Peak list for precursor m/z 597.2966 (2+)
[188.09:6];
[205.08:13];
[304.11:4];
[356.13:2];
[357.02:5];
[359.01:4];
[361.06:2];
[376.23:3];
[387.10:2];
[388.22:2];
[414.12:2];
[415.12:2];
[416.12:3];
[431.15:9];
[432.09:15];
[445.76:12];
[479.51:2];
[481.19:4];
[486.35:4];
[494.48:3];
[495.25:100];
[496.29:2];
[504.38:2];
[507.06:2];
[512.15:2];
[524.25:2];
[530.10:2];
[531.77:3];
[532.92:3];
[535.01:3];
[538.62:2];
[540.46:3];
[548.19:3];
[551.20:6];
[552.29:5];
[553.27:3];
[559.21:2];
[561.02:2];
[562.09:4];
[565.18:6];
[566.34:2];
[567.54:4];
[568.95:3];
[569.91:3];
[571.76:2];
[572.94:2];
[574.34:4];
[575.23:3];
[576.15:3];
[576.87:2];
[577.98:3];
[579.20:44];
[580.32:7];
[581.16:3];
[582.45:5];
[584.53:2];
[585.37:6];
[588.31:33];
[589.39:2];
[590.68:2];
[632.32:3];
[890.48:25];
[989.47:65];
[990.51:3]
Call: (+229.16)-ESSVEEVW
Estimated probability: 0.98
Mass error: -2.4 ppm
Intensity explained: 31%
Cleavages seen: 3 of 7
Organism: Rattus norvegicus
Measured neutral mass: 1192.579 Da
Stretches of unproven order: E1-V4
Assigned peaks:
- 205.08: y1
- 304.11: y2
- 562.09: y4
- 632.32: b4
- 890.48: b6
- 989.47: b7
- 588.31: precursor-H2O^2
- 990.51: b7 isotope

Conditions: The sample was sourced from Rattus norvegicus. The sample: strain: Han Wistar (RjHan:WI); time: 12 weeks on diet; diet: CDAA and CSAA animals mixed in one TMT plex. Protein digestion was performed with trypsin. Spectra from Orbitrap Fusion Lumos, fragmentation method CID. Low-resolution MS/MS; allow 0.5 m/z on fragment masses.